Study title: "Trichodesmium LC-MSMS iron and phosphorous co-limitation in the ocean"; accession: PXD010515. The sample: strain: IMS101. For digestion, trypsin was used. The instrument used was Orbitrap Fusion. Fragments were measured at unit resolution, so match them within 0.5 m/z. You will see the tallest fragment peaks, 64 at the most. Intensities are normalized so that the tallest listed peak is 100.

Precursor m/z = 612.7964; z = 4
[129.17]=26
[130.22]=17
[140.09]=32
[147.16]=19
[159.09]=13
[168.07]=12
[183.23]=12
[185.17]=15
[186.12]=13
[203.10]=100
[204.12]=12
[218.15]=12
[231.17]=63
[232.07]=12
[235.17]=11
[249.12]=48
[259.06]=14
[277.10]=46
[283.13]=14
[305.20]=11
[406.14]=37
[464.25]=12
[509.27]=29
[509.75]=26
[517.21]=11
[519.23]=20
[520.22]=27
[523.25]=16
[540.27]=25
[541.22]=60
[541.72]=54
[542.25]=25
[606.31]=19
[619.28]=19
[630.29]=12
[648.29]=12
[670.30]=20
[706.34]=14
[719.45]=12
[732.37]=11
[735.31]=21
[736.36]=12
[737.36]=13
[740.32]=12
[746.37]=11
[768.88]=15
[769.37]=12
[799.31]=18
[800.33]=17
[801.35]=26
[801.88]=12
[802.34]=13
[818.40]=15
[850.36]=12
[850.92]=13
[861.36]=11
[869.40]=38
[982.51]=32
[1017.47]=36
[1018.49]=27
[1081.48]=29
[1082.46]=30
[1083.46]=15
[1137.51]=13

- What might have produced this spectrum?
  TEFEELVKDFEPGKEM[Oxidation]AFSAK
Est. probability: 0.99

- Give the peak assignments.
  y1 +K at 147.16, y2 +A at 218.15, y3 +S at 305.20, y5 +AF at 523.25, y6 +M[Oxidation] at 670.30, y7 +E at 799.31, y8^2 +K at 464.25, y10 +PG at 1081.48, y10^2 at 541.22, y14^2 at 801.35, y15^2 +V at 850.36, y17^3 +EL at 648.29, y19^3 +FE at 740.32, b2 +TE at 231.17, y1-H2O at 129.17, a2 at 203.10

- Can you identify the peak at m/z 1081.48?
  The ion y10 gives the peak at m/z 1081.48; it corresponds to the last 10 residues (PGKEMAFSAK), charge 1+.

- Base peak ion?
  The ion a2 accounts for m/z 203.10: the first 2 residues (TE), charge 1+, minus CO.

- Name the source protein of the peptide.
  Trigger factor (tig, Q118P4), residues 95 to 115.